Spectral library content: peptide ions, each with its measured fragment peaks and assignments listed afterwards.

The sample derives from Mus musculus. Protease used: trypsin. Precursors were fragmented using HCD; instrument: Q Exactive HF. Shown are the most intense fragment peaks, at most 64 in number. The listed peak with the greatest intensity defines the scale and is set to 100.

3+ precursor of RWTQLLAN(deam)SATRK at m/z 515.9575
101.071 16 Q immonium
102.055 32
104.053 11
110.072 27
112.076 8
120.081 20
129.066 10
129.102 50 y1-H2O
130.086 27 y1-NH3
136.076 73
143.118 8
145.097 11 int AT-CO
147.113 53 y1
159.076 9 int SA
159.113 20
171.113 9
173.092 8 int AT
187.071 10 int AN(deam)
197.129 17
199.108 11
215.139 28
227.103 10
228.134 8
243.134 24
249.160 15
254.149 16
260.196 8
275.209 10
281.670 14 y5^2
282.143 10
286.650 14 b4^2
339.184 9 y6^2
343.193 13 b2
374.700 11 y7^2
386.178 16
404.260 8 y3
411.187 12
444.238 8 b3
475.301 11 y4
487.222 8
493.228 8
502.233 96
545.330 9
545.807 12
549.263 11
558.776 17
562.333 39 y5
572.295 77 b4
614.290 10
620.299 13
650.843 8
657.385 22 a5
677.359 56 y6
685.379 100 b5
748.396 83 y7
770.468 9 a6
777.362 20
798.469 20 b6
802.435 11
856.444 9
861.481 23 y8
906.409 16
916.473 11
1003.459 24
Conf.: confident, 99%

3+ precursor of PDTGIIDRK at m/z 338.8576
101.071 6
102.056 8
110.072 43
112.087 6 R-NH3 immonium
120.081 27
129.102 96 y1-H2O
130.086 58 y1-NH3
136.076 7
143.118 9
144.066 6
147.113 55 y1
152.111 30 y2^2
156.077 10
159.077 6 int TG
167.632 5
175.118 10
185.092 19 a2
189.087 24 int DT-CO
199.070 5 int DT-H2O
199.107 5
213.088 34 b2
213.115 15
213.135 7
217.082 6 int DT
217.608 6
228.627 7
253.093 7
256.093 18 int DTG-H2O
266.165 22 y4^2
274.104 10 int DTG
284.216 5
290.147 28
303.215 41 y2
308.170 5
314.135 19 b3
322.708 5 y5^2
327.130 6
329.191 22
351.220 18 y6^2
353.144 11 b4-H2O
371.157 60 b4
385.219 7 int IDR
388.182 8
400.232 9 y3-H2O
401.215 7 y3-NH3
401.742 11 y7^2
403.231 21
418.240 100 y3
456.245 42 a5
459.261 8 y8^2
459.763 8 y8^2+i
466.227 6 b5-H2O
484.241 20 b5
501.282 9
511.269 6
513.316 5 y4-H2O
528.285 7
529.283 32
531.325 97 y4
546.310 7
547.291 9
644.404 7 y5
694.398 5
701.429 35 y6
Conf.: confident, 99%